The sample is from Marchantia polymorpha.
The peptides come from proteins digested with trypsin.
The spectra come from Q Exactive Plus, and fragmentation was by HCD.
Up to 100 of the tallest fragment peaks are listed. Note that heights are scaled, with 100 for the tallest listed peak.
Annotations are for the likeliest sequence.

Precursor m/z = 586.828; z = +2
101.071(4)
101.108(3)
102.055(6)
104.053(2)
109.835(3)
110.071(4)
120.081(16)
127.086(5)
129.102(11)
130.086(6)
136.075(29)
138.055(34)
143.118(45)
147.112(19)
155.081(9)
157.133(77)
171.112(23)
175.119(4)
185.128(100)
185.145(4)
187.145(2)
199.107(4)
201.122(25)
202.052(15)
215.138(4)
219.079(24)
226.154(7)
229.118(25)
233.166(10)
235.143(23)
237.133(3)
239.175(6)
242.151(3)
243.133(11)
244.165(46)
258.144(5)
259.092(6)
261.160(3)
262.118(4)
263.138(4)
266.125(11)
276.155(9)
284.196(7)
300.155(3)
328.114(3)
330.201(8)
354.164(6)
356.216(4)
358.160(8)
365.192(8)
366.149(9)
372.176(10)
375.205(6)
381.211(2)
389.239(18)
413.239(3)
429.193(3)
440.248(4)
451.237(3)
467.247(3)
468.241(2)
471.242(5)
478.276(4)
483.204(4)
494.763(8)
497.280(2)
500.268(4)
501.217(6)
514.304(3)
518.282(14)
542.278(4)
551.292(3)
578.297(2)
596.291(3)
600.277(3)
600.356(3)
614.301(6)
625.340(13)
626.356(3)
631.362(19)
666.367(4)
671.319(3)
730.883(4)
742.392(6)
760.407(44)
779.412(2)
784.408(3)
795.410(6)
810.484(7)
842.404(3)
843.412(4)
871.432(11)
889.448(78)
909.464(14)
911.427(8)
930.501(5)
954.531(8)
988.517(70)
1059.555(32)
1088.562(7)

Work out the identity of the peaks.
  147.112 y1
  276.155 y2
  389.239 y3
  518.282 y4
  631.362 y5
  760.407 y6
  889.448 y7
  988.517 y8
  494.763 y8++
  1059.555 y9
  185.128 b2
  284.196 b3
  413.239 b4
  542.278 b5
  784.408 b7
  129.102 y1-H2O
  130.086 y1-NH3
  258.144 y2-H2O
  500.268 y4-H2O
  742.392 y6-H2O
  871.432 y7-H2O
  157.133 a2
  143.118 internal AV-CO
  171.112 internal AV
  201.122 internal VE-CO
  215.138 internal EL-CO
  229.118 internal VE
  243.133 internal EL
  259.092 internal EE
  300.155 internal AVE
  354.164 internal EEL-H2O
  356.216 internal LEL
  358.160 internal VEE
  372.176 internal EEL
  471.242 internal VEEL
  501.217 internal EELE
  101.108 imm(K)
  102.055 imm(E)

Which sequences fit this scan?
LAVEELELEK
Probability correct: 90%

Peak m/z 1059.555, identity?
Ion: y9. m/z: 1059.555. Corresponds to the last 9 residues (AVEELELEK), charge 1+.

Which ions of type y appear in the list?
y1, y2, y3, y4, y5, y6, y7, y8 and y9.

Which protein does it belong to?
Uncharacterized protein (AXG93_3884s1220, A0A176WC84), residues 142 to 151 (not unique: other genes encoding it, 1).

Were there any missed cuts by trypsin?
Zero missed sites.